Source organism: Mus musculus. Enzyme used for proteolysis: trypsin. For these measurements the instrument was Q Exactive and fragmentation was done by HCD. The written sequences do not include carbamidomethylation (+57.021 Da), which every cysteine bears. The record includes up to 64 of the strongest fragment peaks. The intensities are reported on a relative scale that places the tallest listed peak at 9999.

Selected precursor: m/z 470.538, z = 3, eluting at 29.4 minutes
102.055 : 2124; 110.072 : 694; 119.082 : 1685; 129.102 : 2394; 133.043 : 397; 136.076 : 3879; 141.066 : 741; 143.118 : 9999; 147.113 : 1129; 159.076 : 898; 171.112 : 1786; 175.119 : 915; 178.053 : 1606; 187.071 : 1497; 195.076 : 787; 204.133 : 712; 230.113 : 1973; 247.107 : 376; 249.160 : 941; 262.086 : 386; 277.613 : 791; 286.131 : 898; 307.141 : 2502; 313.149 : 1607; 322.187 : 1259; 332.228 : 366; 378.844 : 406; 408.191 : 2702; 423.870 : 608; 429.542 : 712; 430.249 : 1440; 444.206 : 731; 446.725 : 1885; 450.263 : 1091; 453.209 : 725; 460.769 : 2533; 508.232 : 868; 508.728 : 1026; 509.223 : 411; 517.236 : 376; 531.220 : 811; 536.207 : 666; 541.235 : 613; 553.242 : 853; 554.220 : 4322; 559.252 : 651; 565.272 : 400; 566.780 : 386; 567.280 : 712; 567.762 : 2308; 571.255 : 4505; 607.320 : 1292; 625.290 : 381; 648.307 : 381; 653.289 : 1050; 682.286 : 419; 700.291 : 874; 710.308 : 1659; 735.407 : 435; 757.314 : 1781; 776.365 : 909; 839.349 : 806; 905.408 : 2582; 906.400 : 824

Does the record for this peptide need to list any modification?
The answer is no.

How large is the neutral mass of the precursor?
1408.592 Da, obtained as 3 × (m/z − 1.00728).

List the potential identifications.
VDHSDVGEYTCK (prob. 99%)

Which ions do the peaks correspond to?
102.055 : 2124 imm(E); 110.072 : 694 imm(H); 119.082 : 1685 ?; 129.102 : 2394 y1-H2O; 133.043 : 397 imm(C(cam)); 136.076 : 3879 imm(Y); 141.066 : 741 ?; 143.118 : 9999 ?; 147.113 : 1129 y1; 159.076 : 898 ?; 171.112 : 1786 ?; 175.119 : 915 ?; 178.053 : 1606 ?; 187.071 : 1497 ?; 195.076 : 787 ?; 204.133 : 712 ?; 230.113 : 1973 ?; 247.107 : 376 ?; 249.160 : 941 ?; 262.086 : 386 ?; 277.613 : 791 b5(2+); 286.131 : 898 y4(2+); 307.141 : 2502 y2; 313.149 : 1607 ?; 322.187 : 1259 ?; 332.228 : 366 ?; 378.844 : 406 ?; 408.191 : 2702 y3; 423.870 : 608 ?; 429.542 : 712 ?; 430.249 : 1440 ?; 444.206 : 731 ?; 446.725 : 1885 ?; 450.263 : 1091 ?; 453.209 : 725 ?; 460.769 : 2533 ?; 508.232 : 868 ?; 508.728 : 1026 ?; 509.223 : 411 ?; 517.236 : 376 ?; 531.220 : 811 ?; 536.207 : 666 b5-H2O; 541.235 : 613 ?; 553.242 : 853 y4-H2O; 554.220 : 4322 b5; 559.252 : 651 ?; 565.272 : 400 ?; 566.780 : 386 ?; 567.280 : 712 ?; 567.762 : 2308 ?; 571.255 : 4505 y4; 607.320 : 1292 ?; 625.290 : 381 a6; 648.307 : 381 ?; 653.289 : 1050 b6; 682.286 : 419 y5-H2O; 700.291 : 874 y5; 710.308 : 1659 b7; 735.407 : 435 ?; 757.314 : 1781 y6; 776.365 : 909 ?; 839.349 : 806 b8; 905.408 : 2582 ?; 906.400 : 824 ?

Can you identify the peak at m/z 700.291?
Peak at m/z 700.291, assigned y5: the last 5 residues (EYTCK), charge 1+.

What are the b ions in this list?
b5, b6, b7 and b8.

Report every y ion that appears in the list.
y1, y2, y3, y4, y5 and y6.